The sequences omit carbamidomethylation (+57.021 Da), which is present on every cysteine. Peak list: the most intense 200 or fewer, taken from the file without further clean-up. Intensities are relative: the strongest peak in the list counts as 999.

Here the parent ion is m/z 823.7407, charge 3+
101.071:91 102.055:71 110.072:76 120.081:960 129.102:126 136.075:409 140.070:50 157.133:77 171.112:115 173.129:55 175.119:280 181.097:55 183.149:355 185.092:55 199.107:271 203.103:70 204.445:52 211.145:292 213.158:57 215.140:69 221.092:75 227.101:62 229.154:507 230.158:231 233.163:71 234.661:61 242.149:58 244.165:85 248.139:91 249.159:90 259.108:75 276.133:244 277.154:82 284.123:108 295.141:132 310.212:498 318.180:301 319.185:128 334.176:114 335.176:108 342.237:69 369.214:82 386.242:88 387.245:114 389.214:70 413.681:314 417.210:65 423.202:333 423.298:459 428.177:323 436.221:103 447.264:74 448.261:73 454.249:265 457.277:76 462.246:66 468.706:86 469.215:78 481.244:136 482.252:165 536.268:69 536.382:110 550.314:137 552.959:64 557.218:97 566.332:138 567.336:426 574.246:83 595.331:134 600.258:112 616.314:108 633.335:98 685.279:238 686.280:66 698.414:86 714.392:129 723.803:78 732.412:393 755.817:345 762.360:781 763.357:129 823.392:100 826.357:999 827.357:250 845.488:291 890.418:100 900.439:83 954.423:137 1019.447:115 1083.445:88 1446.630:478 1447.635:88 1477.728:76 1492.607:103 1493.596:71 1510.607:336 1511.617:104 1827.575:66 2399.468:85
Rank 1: QFFPIVIIPTNDEQPEMFM(+15.99)R picked at isotope +1, probability 0.75 / QFFPIVIIPTNDEQPEM(+15.99)FMR picked at isotope +1, probability 0.20
Protein's organism: Homo sapiens
Peak labels, assuming the first: y1 175.119; y3 469.215; y4 600.258; y6 826.357; y6++ 413.681; y7 954.423; y8 1083.445; y12 1510.607; y12++ 755.817; b2 276.133; b3 423.202; b5 633.335; b6 732.412; b7 845.488; y6-CH4SO 762.360; y7-CH4SO 890.418; y7-H2O++ 468.706; y12-CH4SO 1446.630; y12-H2O 1492.607; b2-NH3 259.108; b5-NH3 616.314; b6-H2O 714.392; a1 101.071; a2 248.139; int(PIV) 310.212; int(PIVI) 423.298; int(PTND) 428.177; int(FPIV) 457.277; int(PIVII) 536.382; int(PTNDE) 557.218; int(PTNDEQ) 685.279; E immonium 102.055; F immonium 120.081; int(PTNDEQ) iso1 686.280; y6-CH4SO iso1 763.357; y6 iso1 827.357; y12-CH4SO iso1 1447.635; y12 iso1 1511.617

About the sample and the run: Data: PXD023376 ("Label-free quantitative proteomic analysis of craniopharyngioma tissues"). The material is from Homo sapiens. Conditions of this sample: material: tumor tissue; clinical group: adamantinomatous craniopharyngioma. The protease used was trypsin. Precursors were fragmented using HCD; instrument: Q Exactive Plus.